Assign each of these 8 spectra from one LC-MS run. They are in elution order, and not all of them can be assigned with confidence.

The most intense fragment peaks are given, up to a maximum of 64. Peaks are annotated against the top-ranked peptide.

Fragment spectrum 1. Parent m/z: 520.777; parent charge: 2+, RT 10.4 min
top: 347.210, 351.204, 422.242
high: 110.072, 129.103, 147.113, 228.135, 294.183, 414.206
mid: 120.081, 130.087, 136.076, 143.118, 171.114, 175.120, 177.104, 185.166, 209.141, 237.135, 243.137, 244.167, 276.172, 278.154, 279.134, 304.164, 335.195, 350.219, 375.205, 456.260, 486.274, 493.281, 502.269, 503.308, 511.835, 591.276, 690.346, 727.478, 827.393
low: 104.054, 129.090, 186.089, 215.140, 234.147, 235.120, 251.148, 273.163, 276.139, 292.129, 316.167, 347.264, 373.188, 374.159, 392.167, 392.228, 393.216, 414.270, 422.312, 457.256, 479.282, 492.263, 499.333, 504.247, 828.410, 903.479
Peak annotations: none made
ID: unknown

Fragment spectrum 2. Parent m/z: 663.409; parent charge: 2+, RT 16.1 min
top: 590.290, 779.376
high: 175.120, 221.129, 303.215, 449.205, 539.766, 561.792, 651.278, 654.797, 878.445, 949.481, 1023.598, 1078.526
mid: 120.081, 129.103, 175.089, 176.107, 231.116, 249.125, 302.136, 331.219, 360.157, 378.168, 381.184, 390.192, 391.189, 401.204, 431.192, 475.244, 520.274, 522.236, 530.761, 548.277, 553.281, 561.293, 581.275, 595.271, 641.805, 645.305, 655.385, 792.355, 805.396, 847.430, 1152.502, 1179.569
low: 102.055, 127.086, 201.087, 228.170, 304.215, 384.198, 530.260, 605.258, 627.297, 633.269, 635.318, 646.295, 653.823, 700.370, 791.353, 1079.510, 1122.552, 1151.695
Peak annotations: none made
ID: no confident match
A peptide near this m/z would explain some peaks: FTEAVKEMTDR, charge 2, m/z 663.83; its peaks: y1 175.12, b2 249.13, b3 378.17, b4 449.21, y4 522.24, y5 651.28, y6 779.38, y7 878.45, y8 949.48, y9 1078.53, y10 1179.57

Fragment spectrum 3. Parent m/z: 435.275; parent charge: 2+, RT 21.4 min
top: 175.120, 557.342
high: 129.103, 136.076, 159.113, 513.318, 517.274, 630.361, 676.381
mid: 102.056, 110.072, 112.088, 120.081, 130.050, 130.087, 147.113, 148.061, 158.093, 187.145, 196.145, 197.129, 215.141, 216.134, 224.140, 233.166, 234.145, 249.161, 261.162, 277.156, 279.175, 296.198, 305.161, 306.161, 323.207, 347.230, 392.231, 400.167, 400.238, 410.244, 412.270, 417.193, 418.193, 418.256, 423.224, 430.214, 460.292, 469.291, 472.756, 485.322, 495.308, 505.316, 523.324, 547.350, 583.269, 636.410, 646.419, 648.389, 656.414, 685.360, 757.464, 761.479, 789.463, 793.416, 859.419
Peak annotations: none made
ID: none found
A peptide near this m/z would explain some peaks: RALATYLVNER, charge 3, m/z 435.92; its peaks: y1 175.12, b4 412.27, b5 513.32, y4 517.27, y5 630.36, b6 676.38, b7 789.46, y6 793.42

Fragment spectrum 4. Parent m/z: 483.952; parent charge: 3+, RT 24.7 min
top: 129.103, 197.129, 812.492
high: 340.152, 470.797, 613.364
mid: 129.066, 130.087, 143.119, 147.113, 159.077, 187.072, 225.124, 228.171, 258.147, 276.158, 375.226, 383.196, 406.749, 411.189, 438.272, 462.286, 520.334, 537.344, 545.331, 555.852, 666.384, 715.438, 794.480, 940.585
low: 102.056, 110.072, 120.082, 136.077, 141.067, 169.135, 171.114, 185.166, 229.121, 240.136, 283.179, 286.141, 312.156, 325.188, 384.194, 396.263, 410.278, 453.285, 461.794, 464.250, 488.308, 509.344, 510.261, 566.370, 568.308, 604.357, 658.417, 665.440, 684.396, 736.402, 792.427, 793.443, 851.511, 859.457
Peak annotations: none made
ID: not identified

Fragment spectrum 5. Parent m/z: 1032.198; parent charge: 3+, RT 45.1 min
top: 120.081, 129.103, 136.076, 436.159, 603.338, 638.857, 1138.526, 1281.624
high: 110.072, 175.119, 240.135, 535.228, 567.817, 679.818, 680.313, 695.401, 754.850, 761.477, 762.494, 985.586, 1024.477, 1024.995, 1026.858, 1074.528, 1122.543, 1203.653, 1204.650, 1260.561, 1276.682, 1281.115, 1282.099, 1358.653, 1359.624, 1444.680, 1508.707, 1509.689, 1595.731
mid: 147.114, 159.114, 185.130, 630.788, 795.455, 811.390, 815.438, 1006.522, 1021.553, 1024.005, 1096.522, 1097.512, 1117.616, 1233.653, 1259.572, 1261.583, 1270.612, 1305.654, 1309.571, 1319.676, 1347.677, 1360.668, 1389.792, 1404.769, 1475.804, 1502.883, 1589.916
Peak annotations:
y1 +K	147.11
y9	985.59
y11 +SM	1203.65
b11	1259.57
b12 +V	1358.65
b12^2	679.82
y1-H2O	129.10
b25-H2O^2	1359.62
immonium Y	136.08
b12^2 M+1	680.31
y11 M+1	1204.65
ID: DLGRMAMTYGYVYVASISMGANKQQVLK (0.60)

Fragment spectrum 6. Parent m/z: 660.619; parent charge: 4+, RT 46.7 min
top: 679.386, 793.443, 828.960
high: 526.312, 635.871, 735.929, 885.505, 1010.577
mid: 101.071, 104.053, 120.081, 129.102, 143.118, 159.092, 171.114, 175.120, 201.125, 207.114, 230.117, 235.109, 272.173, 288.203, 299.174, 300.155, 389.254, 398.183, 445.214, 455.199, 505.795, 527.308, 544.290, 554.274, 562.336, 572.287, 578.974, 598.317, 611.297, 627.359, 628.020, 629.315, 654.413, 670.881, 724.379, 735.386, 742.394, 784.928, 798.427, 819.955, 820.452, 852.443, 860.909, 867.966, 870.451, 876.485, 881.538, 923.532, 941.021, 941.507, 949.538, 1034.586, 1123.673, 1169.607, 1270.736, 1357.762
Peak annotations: none made
ID: unidentified

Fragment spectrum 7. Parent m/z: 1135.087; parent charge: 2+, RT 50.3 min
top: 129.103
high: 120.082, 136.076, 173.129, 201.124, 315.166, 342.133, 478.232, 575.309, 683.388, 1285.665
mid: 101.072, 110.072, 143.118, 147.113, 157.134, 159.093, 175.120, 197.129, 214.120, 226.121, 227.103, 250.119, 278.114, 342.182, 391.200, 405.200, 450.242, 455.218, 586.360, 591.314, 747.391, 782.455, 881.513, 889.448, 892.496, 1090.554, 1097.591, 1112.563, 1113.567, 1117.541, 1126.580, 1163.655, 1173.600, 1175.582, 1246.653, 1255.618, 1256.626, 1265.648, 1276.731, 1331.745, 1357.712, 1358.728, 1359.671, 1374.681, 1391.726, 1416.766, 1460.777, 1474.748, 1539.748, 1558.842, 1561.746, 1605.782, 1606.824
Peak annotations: none made
ID: none found

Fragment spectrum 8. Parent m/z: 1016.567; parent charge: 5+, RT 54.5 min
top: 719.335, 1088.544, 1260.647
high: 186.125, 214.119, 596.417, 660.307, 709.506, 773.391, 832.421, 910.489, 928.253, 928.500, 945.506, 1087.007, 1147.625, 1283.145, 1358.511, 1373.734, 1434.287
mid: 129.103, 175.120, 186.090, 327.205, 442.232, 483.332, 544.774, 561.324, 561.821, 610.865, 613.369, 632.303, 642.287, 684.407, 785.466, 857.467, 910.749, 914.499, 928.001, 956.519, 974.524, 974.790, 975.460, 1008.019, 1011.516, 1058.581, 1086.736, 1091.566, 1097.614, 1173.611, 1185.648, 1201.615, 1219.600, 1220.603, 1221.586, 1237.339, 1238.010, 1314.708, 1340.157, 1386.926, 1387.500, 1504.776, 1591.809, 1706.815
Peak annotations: none made
ID: no reliable match
A peptide near this m/z would explain some peaks: NVLDSMISDILISQEAER, charge 2, m/z 1017.02; its peaks: y1 175.12, b2 214.12, b3 327.21, b4 442.23, y5 632.30, b6 660.31, y6 719.34, b7 773.39, y7 832.42, y8 945.51, y9 1058.58, y10 1173.61, b11 1201.62, y11 1260.65, y12 1373.73, y13 1504.78, y14 1591.81

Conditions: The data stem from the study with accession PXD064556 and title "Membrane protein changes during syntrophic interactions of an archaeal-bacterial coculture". Species in the dataset: Nitratidesulfovibrio vulgaris str. Hildenborough and Methanococcus maripaludis S2. Digested with trypsin. The spectra come from Orbitrap Exploris 480, and fragmentation was by HCD.